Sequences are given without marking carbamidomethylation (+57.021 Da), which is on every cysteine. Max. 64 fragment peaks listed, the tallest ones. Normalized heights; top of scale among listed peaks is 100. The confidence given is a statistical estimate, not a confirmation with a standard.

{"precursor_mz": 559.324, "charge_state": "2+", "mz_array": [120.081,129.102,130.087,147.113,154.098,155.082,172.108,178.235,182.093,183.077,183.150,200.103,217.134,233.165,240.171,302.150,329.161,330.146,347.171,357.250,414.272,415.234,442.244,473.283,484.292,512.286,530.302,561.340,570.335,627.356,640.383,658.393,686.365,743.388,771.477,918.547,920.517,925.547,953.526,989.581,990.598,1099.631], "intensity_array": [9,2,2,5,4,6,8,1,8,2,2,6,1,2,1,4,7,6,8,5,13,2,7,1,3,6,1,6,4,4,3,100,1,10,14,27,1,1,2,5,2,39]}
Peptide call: QAFLPFGPIK, confident
Modifications: none
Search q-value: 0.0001
Order taken from the database: P8-I9
Annotated peaks: 658.393 -> y6 | 918.547 -> y8 | 771.477 -> y7 | 414.272 -> y4 | 743.388 -> b7-H2O | 120.081 -> immonium F | 347.171 -> b3 | 182.093 -> b2-H2O | 172.108 -> a2 | 442.244 -> b4-H2O | 329.161 -> b3-H2O | 561.340 -> y5 | 200.103 -> b2 | 155.082 -> internal-GP | 512.286 -> internal-PFGPI | 330.146 -> b3-NH3 | 357.250 -> y3 | 147.113 -> y1 | 989.581 -> y9 | 302.150 -> internal-PFG | 953.526 -> b9-H2O | 130.087 -> y1-NH3 | 183.077 -> b2-NH3 | 129.102 -> y1-H2O | 415.234 -> internal-LPFG | 686.365 -> b6-H2O

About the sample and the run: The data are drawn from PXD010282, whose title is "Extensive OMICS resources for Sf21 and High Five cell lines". The study covers Spodoptera frugiperda and Trichoplusia ni. The sample: strain: High Five; material: cells; extract: tryptic peptides, high pH reversed-phase prefractionated; method: MaxQuant Andromeda peak list, HCD FTMS. The proteins were cleaved with trypsin. Fragment m/z values are singly charged equivalents where a charge could be assigned, and as recorded otherwise.